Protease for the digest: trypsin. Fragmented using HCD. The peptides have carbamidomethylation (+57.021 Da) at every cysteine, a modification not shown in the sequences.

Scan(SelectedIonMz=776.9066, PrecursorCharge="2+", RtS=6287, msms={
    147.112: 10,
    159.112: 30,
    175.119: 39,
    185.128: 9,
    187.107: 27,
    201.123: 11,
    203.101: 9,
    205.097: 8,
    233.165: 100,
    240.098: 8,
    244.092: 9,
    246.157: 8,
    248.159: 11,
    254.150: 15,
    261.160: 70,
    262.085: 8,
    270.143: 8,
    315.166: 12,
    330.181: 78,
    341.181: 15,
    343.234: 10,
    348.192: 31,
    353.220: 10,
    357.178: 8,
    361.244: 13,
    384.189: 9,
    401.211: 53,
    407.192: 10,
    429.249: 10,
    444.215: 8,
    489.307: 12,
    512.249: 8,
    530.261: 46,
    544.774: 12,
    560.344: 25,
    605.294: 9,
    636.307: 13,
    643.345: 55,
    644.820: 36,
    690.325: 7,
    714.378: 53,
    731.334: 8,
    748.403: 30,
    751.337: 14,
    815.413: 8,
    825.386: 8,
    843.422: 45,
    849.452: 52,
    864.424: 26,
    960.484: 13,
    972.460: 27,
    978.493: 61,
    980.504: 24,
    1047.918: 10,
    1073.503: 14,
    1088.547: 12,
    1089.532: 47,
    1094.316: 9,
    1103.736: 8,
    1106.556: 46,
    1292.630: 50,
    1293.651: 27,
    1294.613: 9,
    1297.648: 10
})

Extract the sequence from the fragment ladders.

The precursor has m/z 776.9066 and charge 2+, which gives a neutral mass of 1551.799 Da.

y-ion ladder, read starting at the C-terminus, from H2O plus a proton (19.018):
y1 147.112: +128.094 = K
y2 248.159: +101.047 = T
y3 361.244: +113.085 = L/I
y4 489.307: +128.063 = Q
y5 560.344: +71.037 = A
y7 748.403: +188.059 = a gap that fits G + M (order open)
y8 849.452: +101.049 = T
y9 978.493: +129.041 = E
y10 1106.556: +128.063 = Q
From: last y ion; to: whole peptide (MH+); difference: 446.25 = residues left unassigned

For the b series, read from the N-terminus and start from a proton (1.007):
b2 261.160: +260.153 = a gap that fits F + L/I (order open)
b3 348.192: +87.032 = S

b 348.192 plus y 1106.556 differs from the neutral mass plus two protons by 99.07 = V

The steps fix [260.153 Da]SVQET[188.059 Da]AQLTK, where a mass stands for residues that they leave open. Leu and Ile weigh the same, so both are written L.

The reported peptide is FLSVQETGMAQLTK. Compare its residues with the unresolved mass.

260.153: FL, 260.152 by calculation
188.059: GM, 188.062 by calculation
Whole peptide: calculated 1551.797 Da, measured 1551.799.

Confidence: 99%
Annotated peaks: {"y1": 147.112, "y2": 248.159, "y3": 361.244, "y4": 489.307, "y5": 560.344, "y7": 748.403, "y8": 849.452, "y9": 978.493, "y10": 1106.556, "y12": 1292.630, "b2": 261.160, "b3": 348.192, "y3-H2O": 343.234, "y9-H2O": 960.484, "y10-H2O": 1088.547, "y10-NH3": 1089.532, "y10-H2O 2+": 544.774, "b3-H2O": 330.181, "b4-H2O": 429.249, "a2": 233.165, "internal SV-CO": 159.112, "internal SV": 187.107, "internal LS": 201.123, "internal SVQ": 315.166, "internal VQE": 357.178}